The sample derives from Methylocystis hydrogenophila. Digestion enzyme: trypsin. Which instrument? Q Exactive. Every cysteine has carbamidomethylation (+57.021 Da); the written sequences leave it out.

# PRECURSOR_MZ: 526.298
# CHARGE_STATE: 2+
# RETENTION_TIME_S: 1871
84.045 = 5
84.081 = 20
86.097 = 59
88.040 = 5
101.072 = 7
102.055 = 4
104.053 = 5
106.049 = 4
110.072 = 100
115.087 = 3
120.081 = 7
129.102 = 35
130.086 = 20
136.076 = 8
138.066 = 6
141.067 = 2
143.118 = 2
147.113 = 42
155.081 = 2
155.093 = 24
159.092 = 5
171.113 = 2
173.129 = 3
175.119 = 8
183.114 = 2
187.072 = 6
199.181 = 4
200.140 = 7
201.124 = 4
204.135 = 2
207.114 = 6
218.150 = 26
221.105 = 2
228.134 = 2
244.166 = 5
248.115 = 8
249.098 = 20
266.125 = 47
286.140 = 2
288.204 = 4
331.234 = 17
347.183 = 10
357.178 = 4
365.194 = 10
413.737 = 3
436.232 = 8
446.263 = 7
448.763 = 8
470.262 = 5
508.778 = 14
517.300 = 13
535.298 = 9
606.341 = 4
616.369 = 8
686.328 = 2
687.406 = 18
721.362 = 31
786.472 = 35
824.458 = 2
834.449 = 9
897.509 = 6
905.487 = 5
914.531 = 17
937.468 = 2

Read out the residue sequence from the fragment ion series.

The neutral mass of the precursor (m/z 526.298, 2+) is 1050.581 Da.

In the y series, reading runs from the C-terminus and begins at water plus a proton (19.018):
y1 147.113: +128.095 = K
y2 218.150: +71.037 = A
y3 331.234: +113.084 = L/I
y4 446.263: +115.029 = D
y5 517.300: +71.037 = A
y6 616.369: +99.069 = V
y7 687.406: +71.037 = A
y8 786.472: +99.066 = V
y9 914.531: +128.059 = Q
What is left from the last y ion to MH+: 137.06 = H

b-ion series, N-terminus onward, starting at 1.007 (a proton):
b2 266.125: +265.118 = a gap that may be H + Q (this step gives no order)
b3 365.194: +99.069 = V
b4 436.232: +71.038 = A
b5 535.298: +99.066 = V
b6 606.341: +71.043 = A
b7 721.362: +115.021 = D
b8 834.449: +113.087 = L/I
b9 905.487: +71.038 = A
Between the last b ion and the whole peptide (MH+ - H2O): 128.09 = K

The match is HQVAVADLAK (calculated mass 1050.582 Da). The steps do not tell L from I, so the letters chosen there are not shown by the ladders.

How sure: 99%
Peak assignments: {"84.045": "imm. Q-NH3", "84.081": "imm. K-NH3", "86.097": "imm. L/I", "88.040": "imm. D", "101.072": "imm. Q", "110.072": "imm. H", "129.102": "y(1)-H2O", "130.086": "y(1)-NH3", "143.118": "internal VA-CO", "147.113": "y(1)", "171.113": "internal VA", "187.072": "internal AD", "200.140": "y(2)-H2O", "201.124": "y(2)-NH3", "218.150": "y(2)", "228.134": "internal QV", "248.115": "b(2)-H2O", "249.098": "b(2)-NH3", "266.125": "b(2)", "286.140": "internal VAD", "331.234": "y(3)", "347.183": "b(3)-H2O", "357.178": "internal AVAD", "365.194": "b(3)", "436.232": "b(4)", "446.263": "y(4)", "448.763": "y(9)-H2O^2+", "517.300": "y(5)", "535.298": "b(5)", "606.341": "b(6)", "616.369": "y(6)", "687.406": "y(7)", "721.362": "b(7)", "786.472": "y(8)", "834.449": "b(8)", "897.509": "y(9)-NH3", "905.487": "b(9)", "914.531": "y(9)"}